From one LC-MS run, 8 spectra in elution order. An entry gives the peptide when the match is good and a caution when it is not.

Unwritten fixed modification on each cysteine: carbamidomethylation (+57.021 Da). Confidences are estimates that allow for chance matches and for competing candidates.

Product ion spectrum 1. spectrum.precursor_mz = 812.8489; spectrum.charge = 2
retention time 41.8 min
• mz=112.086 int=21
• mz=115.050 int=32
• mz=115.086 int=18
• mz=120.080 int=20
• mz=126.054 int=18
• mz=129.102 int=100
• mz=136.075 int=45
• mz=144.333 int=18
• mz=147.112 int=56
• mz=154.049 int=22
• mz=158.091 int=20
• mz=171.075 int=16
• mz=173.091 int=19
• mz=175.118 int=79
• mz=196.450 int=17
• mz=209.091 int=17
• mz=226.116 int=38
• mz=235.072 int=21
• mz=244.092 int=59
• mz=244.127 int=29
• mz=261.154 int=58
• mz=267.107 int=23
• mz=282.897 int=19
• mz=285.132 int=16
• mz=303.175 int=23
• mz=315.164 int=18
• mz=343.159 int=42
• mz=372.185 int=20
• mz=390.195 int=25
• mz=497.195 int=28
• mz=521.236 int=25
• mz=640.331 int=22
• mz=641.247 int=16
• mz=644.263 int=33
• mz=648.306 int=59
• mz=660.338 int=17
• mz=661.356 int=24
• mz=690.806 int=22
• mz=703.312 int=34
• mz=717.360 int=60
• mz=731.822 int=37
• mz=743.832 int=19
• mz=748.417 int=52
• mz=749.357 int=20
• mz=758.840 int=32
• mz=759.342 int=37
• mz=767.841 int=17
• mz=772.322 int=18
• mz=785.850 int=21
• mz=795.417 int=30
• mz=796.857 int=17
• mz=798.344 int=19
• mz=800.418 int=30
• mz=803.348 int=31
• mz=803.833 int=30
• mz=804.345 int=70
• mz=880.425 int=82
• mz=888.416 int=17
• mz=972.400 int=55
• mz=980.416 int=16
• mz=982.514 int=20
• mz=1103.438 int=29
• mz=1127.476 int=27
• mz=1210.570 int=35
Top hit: TEEHFQEAMMENK with an M+1 precursor
Match probability: 99%
Molecular formula: C67H102N18O25S2
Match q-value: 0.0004
Taxon: Sparus aurata
Peak labels:
imm F	120.080
y1-H2O+	129.102
y1+	147.112
y2-NH3+	244.127
y2+	261.154
y3-H2O+	372.185
y3+	390.195
b4+	497.195
y4+	521.236
b5+	644.263
b6+	772.322
b8+	972.400
y8+	980.416
b9+	1103.438
y9+	1127.476

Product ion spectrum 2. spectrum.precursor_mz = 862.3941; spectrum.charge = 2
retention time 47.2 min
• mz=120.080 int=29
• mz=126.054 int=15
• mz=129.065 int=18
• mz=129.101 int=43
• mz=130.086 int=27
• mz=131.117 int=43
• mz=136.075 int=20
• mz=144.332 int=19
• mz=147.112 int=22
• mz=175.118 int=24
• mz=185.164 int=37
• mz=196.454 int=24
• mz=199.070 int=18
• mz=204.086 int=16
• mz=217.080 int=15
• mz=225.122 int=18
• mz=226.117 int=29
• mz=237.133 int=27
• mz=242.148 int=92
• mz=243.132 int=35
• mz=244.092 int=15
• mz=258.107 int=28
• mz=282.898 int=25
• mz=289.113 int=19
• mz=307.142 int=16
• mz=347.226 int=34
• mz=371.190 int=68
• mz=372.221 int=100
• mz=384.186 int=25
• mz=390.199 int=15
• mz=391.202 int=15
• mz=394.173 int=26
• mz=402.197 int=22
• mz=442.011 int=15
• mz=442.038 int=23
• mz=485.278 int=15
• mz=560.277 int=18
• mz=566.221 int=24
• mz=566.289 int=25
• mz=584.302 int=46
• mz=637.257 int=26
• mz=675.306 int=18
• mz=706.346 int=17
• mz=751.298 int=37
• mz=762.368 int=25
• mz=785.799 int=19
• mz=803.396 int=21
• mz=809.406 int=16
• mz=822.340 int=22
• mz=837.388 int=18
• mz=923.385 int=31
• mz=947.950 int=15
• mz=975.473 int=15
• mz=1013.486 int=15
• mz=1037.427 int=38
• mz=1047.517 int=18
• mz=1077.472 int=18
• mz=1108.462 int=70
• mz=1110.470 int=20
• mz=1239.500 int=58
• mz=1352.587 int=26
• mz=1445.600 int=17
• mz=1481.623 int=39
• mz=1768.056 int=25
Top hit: LQELMANTANAGDSCK with an M+1 precursor
Match probability: 99%
Molecular formula: C68H115N21O27S2
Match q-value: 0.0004
Taxon: Sparus aurata
Peak labels:
y1-H2O+	129.101
y1-NH3+	130.086
y1+	147.112
b2-NH3+	225.122
b2+	242.148
AGD internal	244.092
y2+	307.142
b3+	371.190
y3+	394.173
y5+	566.221
y6+	637.257
y7+	751.298
y8+	822.340
y9+	923.385
y10+	1037.427
y11+	1108.462
y12+	1239.500
y13+	1352.587
y14+	1481.623

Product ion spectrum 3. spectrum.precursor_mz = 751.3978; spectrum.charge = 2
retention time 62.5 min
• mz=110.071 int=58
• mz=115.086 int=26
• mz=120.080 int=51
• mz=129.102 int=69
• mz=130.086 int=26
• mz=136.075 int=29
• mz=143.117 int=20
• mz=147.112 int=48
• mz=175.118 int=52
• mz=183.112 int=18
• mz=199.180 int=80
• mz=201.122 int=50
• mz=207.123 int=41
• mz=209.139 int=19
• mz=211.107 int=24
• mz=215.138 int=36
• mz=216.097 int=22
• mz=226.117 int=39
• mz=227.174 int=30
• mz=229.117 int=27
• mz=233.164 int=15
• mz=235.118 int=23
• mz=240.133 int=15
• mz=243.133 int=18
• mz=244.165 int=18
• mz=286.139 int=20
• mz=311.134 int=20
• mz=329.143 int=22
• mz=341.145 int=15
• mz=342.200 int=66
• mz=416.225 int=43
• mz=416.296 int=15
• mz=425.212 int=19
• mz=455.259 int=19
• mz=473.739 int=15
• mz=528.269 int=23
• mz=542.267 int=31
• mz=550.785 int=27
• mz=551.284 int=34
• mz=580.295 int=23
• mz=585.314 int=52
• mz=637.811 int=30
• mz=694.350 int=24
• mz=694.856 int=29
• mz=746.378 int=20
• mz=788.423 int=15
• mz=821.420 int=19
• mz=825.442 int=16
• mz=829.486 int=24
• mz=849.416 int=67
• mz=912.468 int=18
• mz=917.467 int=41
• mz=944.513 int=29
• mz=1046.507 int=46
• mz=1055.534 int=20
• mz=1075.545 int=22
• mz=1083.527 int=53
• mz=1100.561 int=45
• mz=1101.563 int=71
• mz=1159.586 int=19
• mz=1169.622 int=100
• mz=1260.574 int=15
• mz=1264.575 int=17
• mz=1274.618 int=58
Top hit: ILDLEEENERLK with an M+1 precursor
Match probability: 99%
Molecular formula: C64H109N17O24
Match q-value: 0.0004
Taxon: Sparus aurata
Peak labels:
y1-H2O+	129.102
y1-NH3+	130.086
y1+	147.112
a2+	199.180
b2+	227.174
b3+	342.200
y3+	416.296
y9++	580.295
y10++	637.811
y11++	694.350
y11++ 13C	694.856
y6+	788.423
y7+	917.467
y8+	1046.507
y9+	1159.586
y10+	1274.618

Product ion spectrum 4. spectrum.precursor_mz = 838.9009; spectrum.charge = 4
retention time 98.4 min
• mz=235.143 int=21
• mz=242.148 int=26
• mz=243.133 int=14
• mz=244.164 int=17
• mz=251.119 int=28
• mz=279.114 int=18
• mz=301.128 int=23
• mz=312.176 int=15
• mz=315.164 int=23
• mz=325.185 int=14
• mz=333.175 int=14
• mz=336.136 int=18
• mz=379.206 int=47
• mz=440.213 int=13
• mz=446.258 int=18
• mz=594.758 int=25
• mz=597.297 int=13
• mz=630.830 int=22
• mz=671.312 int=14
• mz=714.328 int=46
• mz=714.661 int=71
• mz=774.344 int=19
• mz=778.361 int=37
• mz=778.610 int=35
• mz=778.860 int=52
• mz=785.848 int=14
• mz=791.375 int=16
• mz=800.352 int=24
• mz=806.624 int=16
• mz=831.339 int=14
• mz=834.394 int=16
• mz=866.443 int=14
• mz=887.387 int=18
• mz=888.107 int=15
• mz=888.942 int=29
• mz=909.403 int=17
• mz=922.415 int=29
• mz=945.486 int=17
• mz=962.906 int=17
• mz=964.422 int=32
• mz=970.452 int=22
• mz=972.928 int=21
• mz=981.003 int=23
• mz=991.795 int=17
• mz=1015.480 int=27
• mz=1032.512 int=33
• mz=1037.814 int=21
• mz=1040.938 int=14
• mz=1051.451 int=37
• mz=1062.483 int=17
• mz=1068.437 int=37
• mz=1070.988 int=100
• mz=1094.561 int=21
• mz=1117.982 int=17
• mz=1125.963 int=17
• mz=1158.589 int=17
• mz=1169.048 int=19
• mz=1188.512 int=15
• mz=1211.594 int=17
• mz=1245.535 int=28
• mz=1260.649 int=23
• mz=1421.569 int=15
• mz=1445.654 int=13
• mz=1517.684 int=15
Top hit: LQHYEESKPVPVQDNAASLGHEMSEELEGK with an M+1 precursor
Match probability: 99%
Molecular formula: C143H223N39O52S
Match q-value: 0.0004
Taxon: Sparus aurata
Peak labels:
b2+	242.148
EL internal	243.133
HY internal	301.128
y3-H2O+	315.164
PVQ internal	325.185
y3+	333.175
b3+	379.206
PVQD internal	440.213
y4+	446.258
y10++	594.758
b10-H2O++	597.297
b5+	671.312
y20+++	714.328
y20+++ 13C	714.661
y7-NH3+	774.344
y28++++	778.361
y28++++ 13C	778.610
y28++++ 13C2	778.860
y15-NH3++	785.848
y7+	791.375
b6+	800.352
parent-NH3++++	834.394
b7+	887.387
y8+	922.415
y18-NH3++	964.422
y18++	972.928
y27+++	991.795
b8+	1015.480
y9+	1051.451
y20-NH3++	1062.483
y20++	1070.988
y22++	1169.048
y10+	1188.512
b10+	1211.594
y11+	1245.535
y13+	1445.654

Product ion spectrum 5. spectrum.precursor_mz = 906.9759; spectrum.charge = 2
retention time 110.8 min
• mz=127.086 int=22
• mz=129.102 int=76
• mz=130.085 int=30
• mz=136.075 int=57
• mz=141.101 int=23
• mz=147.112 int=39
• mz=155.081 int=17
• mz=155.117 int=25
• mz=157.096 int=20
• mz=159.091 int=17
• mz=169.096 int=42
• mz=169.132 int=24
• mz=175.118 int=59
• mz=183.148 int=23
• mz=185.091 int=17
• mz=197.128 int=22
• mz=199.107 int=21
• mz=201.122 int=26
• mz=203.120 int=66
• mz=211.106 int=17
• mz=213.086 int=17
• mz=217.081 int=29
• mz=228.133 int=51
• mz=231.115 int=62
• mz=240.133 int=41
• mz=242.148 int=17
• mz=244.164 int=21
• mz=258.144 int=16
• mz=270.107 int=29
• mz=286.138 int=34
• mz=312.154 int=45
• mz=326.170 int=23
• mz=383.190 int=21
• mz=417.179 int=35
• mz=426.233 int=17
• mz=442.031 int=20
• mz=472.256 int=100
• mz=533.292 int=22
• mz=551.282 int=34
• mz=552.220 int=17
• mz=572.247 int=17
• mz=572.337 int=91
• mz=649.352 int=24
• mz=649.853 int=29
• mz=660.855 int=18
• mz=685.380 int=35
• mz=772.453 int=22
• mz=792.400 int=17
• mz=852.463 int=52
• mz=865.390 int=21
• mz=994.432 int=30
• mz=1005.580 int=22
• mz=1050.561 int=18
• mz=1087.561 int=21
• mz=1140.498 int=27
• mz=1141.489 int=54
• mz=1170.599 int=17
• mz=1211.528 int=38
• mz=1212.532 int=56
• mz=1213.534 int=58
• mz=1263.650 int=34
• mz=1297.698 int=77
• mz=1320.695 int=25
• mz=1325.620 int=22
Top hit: VMVGEPLDEASLPSLQK
Match probability: 90%
Molecular formula: C79H133N19O27S
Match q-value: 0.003
Taxon: Sparus aurata
Peak labels:
y1-H2O+	129.102
y1-NH3+	130.085
y1+	147.112
a2+	203.120
b2+	231.115
y2-NH3+	258.144
VGE internal	286.138
PLD internal	326.170
VGEP internal	383.190
MVGE internal	417.179
PSLQ internal	426.233
y5+	572.337
y12++	649.352
y12++ 13C	649.853
y7+	772.453
y10+	1087.561
y12+	1297.698

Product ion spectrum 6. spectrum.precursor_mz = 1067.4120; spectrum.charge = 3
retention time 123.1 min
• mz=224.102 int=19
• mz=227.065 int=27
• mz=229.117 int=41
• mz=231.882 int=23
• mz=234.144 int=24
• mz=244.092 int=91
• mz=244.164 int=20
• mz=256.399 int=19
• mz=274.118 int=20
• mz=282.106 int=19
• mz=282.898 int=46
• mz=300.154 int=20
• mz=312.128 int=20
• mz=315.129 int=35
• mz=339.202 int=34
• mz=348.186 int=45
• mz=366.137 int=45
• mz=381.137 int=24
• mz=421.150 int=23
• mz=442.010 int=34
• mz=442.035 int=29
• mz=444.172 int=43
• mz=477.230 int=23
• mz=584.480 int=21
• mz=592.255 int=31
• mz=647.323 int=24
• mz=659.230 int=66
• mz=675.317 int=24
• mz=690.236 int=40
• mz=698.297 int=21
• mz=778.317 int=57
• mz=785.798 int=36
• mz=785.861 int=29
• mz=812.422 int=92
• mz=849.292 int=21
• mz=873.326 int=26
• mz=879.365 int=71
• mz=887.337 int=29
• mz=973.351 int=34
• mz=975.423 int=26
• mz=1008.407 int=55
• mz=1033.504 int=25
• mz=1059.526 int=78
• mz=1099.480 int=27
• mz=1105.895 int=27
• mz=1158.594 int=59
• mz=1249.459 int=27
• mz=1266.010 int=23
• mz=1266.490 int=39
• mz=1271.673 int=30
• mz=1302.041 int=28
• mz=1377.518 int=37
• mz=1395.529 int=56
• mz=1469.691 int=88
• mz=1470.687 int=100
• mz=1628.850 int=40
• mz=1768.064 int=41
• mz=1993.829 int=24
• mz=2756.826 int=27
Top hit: DQAEMDPADMEDVEEVEEEETGEDENSK with an M+1 precursor
Match probability: 99%
Molecular formula: C125H191N31O63S2
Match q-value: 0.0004
Taxon: Sparus aurata
Peak labels:
b2-NH3+	227.065
y2+	234.144
b2+	244.092
b3+	315.129
y3+	348.186
b4+	444.172
y4+	477.230
y5+	592.255
PADMED internal	659.230
b6+	690.236
y7+	778.317
y8+	879.365
b9+	973.351
y9+	1008.407
y11-NH3+	1249.459
y11+	1266.490
y12-H2O+	1377.518
y12+	1395.529

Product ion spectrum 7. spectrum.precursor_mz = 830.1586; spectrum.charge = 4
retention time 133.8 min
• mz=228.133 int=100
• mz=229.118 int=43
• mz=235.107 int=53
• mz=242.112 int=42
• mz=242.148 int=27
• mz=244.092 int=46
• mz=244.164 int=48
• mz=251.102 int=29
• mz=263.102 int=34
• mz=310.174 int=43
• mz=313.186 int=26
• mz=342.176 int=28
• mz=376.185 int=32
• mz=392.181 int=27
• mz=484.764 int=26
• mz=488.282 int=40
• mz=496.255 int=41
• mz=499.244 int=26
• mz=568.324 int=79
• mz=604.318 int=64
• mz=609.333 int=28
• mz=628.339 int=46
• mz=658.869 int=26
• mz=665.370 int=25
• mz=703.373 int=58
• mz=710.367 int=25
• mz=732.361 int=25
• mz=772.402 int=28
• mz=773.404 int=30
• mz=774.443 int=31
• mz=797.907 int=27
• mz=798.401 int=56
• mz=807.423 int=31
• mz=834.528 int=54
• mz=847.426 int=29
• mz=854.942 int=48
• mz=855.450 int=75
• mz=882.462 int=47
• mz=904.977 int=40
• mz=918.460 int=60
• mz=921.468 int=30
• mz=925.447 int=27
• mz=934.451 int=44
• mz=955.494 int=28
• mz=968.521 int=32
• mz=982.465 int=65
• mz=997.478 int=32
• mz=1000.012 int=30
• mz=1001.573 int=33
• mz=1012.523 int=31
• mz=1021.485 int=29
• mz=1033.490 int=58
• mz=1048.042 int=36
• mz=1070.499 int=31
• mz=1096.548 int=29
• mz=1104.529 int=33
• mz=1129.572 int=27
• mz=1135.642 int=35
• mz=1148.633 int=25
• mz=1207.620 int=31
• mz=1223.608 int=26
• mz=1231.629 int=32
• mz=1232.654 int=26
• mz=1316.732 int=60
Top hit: EVDVSPEHLLHAATLIDQQDADSQSQALER with an M+2 precursor
Match probability: 55%
Next best: something else 45%
Peak labels:
b2+	229.118
y4+	488.282
y6+	703.373
b15-H2O++	797.907
b15-H2O++ 13C	798.401
y8+	918.460
y19-H2O++	1021.485
y9+	1033.490
y10+	1104.529

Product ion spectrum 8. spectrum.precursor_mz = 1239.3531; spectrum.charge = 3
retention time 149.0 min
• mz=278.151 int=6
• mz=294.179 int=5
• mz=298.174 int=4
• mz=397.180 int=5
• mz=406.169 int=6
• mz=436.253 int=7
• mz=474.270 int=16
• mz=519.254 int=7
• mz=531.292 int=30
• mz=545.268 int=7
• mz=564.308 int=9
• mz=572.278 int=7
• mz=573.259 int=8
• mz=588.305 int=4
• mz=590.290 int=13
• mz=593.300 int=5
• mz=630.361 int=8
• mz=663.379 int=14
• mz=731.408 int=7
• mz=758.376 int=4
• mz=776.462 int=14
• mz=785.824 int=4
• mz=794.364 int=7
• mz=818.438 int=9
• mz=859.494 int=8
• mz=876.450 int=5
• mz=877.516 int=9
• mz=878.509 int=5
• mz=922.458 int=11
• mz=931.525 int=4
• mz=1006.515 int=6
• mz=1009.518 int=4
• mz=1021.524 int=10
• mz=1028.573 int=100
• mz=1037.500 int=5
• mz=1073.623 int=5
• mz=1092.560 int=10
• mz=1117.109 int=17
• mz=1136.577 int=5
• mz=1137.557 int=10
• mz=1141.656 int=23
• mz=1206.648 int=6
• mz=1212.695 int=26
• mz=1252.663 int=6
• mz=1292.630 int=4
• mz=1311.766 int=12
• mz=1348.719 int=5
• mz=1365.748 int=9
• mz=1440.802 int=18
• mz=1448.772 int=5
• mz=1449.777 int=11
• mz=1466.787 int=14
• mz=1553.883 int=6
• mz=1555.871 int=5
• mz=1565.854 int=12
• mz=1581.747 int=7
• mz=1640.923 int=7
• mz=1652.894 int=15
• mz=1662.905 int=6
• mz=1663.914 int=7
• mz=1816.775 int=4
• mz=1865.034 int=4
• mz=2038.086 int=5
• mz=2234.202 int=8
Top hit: NSFGLAPAGPLQVLTPVGP[+15.9949]NQSIEVALPLSTVGPVMK with an M+1 precursor
Match probability: 60%
Next best: NSFGLAPAGPLQVLTP[+15.9949]VGPNQSIEVALPLSTVGPVMK with an M+1 precursor 25%
Taxon: Sparus aurata
Peak labels, assuming the first:
y2+	278.151
TPV internal	298.174
b4+	406.169
PAGPL internal	436.253
y4+	474.270
b5+	519.254
y5+	531.292
PAGPLQ internal	564.308
b6-H2O+	572.278
b6-NH3+	573.259
b6+	590.290
y6+	630.361
y7+	731.408
b8+	758.376
y8+	818.438
y9+	931.525
y10+	1028.573
y11+	1141.656
y12+	1212.695
b13+	1252.663
y13+	1311.766
b14-NH3+	1348.719
b14+	1365.748
y14+	1440.802
b15-H2O+	1448.772
b15-NH3+	1449.777
b15+	1466.787
y15+	1553.883
y16+	1640.923
b17+	1662.905
b17+ 13C	1663.914

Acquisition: Source organism: Sparus aurata. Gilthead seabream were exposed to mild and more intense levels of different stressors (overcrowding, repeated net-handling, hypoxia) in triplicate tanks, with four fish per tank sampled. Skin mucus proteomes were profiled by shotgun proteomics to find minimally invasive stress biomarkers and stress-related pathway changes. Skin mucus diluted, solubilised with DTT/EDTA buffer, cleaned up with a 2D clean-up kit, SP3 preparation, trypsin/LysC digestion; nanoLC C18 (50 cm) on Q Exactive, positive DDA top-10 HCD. Conditions of this sample: material: skin mucus; treatment: hypoxia. Cleaved with trypsin. The instrument in this experiment was Q Exactive.